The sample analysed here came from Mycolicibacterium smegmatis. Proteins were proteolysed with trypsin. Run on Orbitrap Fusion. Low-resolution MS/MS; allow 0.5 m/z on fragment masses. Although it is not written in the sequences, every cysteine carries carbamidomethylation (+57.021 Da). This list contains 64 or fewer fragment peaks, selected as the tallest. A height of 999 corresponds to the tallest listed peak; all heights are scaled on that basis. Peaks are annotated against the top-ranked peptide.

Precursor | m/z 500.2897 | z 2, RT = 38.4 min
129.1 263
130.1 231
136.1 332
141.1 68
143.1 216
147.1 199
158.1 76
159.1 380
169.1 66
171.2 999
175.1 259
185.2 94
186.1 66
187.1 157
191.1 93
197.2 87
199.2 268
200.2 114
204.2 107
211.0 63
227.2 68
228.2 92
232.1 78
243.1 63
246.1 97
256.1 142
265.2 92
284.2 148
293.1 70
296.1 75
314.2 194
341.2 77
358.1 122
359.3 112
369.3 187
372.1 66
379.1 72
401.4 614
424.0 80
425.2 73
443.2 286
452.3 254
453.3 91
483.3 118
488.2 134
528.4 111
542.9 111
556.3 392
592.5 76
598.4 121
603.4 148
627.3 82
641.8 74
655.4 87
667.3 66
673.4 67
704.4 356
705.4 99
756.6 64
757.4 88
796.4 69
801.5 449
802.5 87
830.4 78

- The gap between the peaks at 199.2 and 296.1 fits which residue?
  The two peaks differ by 96.9; this matches proline (P), residue mass 97.1.

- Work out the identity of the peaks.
  147.1 -> y(1) +K | 246.1 -> y(2) +V | 359.3 -> y(3) +L | 488.2 -> y(4) +E | 603.4 -> y(5) +D | 704.4 -> y(6) +T | 801.5 -> y(7) +P | 401.4 -> y(7) 2+ | 199.2 -> b(2) +VV | 296.1 -> b(3) +P | 129.1 -> y(1)-H2O | 228.2 -> y(2)-H2O | 341.2 -> y(3)-H2O | 171.2 -> a(2) | 369.3 -> a(4) | 705.4 -> y(6) isotope | 802.5 -> y(7) isotope

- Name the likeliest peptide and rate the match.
  VVPTDELVK
Estimated confidence: secure, 99%
Lower-ranked matches: nothing close

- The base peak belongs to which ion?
  The m/z 171.2 peak is a(2), meaning the first 2 residues (VV), charge 1+, minus CO.

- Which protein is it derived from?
  Coa-transferase (Alpha subunit) (MSMEI_5841, I7GFY8), residues 204 to 212.

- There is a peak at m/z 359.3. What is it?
  Ion: y(3). m/z: 359.3. Corresponds to the last 3 residues (LVK), charge 1+.